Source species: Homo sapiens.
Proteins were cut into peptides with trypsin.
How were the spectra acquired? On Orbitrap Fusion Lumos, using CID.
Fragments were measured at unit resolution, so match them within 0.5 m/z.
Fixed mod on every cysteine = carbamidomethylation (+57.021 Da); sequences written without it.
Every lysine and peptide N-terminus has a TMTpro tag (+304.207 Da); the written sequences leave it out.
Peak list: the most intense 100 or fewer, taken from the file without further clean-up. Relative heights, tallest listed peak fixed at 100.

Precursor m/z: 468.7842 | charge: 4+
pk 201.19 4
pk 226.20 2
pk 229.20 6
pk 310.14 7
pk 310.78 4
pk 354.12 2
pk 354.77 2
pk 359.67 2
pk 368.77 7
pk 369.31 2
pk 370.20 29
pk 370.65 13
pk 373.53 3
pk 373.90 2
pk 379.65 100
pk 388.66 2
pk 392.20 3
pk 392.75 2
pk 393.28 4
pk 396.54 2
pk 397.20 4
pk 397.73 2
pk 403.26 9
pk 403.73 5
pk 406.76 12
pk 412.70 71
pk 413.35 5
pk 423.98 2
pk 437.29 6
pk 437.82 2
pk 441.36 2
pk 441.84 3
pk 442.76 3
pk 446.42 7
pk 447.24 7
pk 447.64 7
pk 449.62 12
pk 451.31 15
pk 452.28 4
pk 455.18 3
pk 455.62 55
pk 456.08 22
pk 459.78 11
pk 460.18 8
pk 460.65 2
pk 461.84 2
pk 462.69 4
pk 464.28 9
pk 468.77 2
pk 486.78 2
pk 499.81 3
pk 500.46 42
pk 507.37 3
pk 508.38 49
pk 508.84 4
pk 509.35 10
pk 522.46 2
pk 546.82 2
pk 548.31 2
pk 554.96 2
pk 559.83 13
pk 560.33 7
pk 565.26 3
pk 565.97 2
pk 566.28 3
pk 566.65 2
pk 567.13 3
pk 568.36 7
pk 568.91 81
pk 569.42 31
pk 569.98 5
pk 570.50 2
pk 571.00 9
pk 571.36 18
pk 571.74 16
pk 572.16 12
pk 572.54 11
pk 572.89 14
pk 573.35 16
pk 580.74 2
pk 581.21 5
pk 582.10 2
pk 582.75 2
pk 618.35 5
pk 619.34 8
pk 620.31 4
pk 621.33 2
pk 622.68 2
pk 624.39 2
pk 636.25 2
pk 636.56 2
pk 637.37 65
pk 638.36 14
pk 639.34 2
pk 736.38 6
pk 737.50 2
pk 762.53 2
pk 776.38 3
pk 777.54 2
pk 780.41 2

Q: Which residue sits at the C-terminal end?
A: Lysine, symbol K.

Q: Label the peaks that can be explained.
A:
y1	451.31
y2	508.38
y3	637.37
y4	736.38
b3++	500.46
b4++	568.91
b4+++	379.65
b5+++	412.70
b6+++	455.62
y3-H2O	619.34
b4-H2O++	559.83
p-H2O++++	464.28
y3 isotope	638.36
y4 isotope	737.50

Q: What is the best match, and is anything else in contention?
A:
1. FKDHVEGK | confident, 99%

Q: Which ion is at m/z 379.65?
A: Ion: b4+++. m/z: 379.65. Corresponds to the first 4 residues (FKDH), charge 3+.

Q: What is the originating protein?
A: Puromycin-sensitive aminopeptidase (NPEPPS, P55786), residues 729 to 736.

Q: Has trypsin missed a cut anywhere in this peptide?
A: Yes, 1; the enzyme did not cut after K2.

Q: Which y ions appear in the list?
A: y1, y2, y3 and y4.